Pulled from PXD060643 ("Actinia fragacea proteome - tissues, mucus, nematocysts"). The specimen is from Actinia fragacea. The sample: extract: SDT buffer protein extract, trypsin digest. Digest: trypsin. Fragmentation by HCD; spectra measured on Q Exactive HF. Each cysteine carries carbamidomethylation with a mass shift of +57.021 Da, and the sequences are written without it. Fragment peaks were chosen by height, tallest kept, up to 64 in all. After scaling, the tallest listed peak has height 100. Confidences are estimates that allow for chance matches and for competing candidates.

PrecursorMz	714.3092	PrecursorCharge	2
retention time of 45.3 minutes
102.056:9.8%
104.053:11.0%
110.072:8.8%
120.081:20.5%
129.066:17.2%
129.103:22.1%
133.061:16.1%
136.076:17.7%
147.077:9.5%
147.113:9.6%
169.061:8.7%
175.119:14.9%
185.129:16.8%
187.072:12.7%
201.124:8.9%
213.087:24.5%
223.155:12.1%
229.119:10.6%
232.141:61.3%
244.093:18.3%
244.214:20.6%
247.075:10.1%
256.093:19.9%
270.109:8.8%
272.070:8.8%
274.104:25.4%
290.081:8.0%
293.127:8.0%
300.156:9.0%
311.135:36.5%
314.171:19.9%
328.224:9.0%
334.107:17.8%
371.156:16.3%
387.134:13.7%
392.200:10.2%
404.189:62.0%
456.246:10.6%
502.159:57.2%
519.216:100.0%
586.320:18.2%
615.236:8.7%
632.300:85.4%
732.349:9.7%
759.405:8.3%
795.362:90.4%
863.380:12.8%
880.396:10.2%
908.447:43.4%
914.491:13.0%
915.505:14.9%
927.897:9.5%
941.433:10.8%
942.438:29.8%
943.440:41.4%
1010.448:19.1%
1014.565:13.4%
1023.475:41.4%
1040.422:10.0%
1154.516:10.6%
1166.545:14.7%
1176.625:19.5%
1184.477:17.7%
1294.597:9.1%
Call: EGSMDLYIN(+0.98)GDGR
Probability correct: 0.99
Formula: C58H90N16O24S
Calculated monoisotopic mass: 1426.6035 Da
Error: +0.3 ppm
Share of listed intensity explained: 54%
Backbone bonds with an ion: 10 of 12
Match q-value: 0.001
Neutral mass: 1426.604 Da
Stretches of unproven order: E1-G2, G10-D11
Fragment ions: 102.056 is a1, 104.053 is imm(M), 136.076 is imm(Y), 169.061 is b2-H2O, 175.119 is y1, 187.072 is b2, 201.124 is internal DL-CO, 229.119 is internal DL, 232.141 is y2, 247.075 is internal MD, 256.093 is b3-H2O, 274.104 is b3, 334.107 is internal SMD, 387.134 is b4-H2O, 404.189 is y4, 502.159 is b5-H2O, 519.216 is y5, 632.300 is y6, 795.362 is y7, 908.447 is y8, 1023.475 is y9, 1154.516 is y10